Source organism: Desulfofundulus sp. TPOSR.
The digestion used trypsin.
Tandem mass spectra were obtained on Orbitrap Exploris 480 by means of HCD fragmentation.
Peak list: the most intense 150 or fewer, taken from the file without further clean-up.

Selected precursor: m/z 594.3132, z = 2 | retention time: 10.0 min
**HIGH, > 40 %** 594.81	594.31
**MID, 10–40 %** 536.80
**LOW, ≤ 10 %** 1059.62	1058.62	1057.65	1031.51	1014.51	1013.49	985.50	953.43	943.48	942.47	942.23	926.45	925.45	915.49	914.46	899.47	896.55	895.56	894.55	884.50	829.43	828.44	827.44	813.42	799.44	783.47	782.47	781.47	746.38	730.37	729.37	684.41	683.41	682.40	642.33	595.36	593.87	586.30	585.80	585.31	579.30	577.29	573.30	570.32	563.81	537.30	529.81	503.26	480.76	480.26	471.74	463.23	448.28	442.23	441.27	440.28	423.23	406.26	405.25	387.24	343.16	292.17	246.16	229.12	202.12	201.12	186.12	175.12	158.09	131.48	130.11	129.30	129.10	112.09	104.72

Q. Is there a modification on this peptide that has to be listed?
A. No reportable modification.

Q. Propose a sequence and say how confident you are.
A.
1. DINVSRQEAR, probability 99%

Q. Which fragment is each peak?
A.
y1 175.12
y2 246.16
y4 503.26
y6 746.38
y7^2 423.23
y8^2 480.26
y9^2 536.80
b2 229.12
b3 343.16
b4 442.23
b7 813.42
b8 942.47
b8^2 471.74
b9 1013.49
y1-NH3 158.09
y5-NH3 642.33
y6-NH3 729.37
y7-H2O 827.44
y7-NH3 828.44
b8-NH3 925.45
b8-NH3^2 463.23
a2 201.12
a8 914.46
a9 985.50
p-H2O^2 585.31
p-NH3^2 585.80
p^2 594.31
imm(R-NH3) 112.09
y8^2 iso1 480.76
y9^2 iso1 537.30
p-NH3^2 iso1 586.30
p^2 iso1 594.81
y6-NH3 iso1 730.37
b8-NH3 iso1 926.45
b8 iso1 943.48
Probable co-eluting peptide: KYLVLEHKR, charge 2, m/z 593.36; its peaks: b2 292.17, b3 405.25, y3 440.28, y5 682.40, y6 781.47, y7 894.55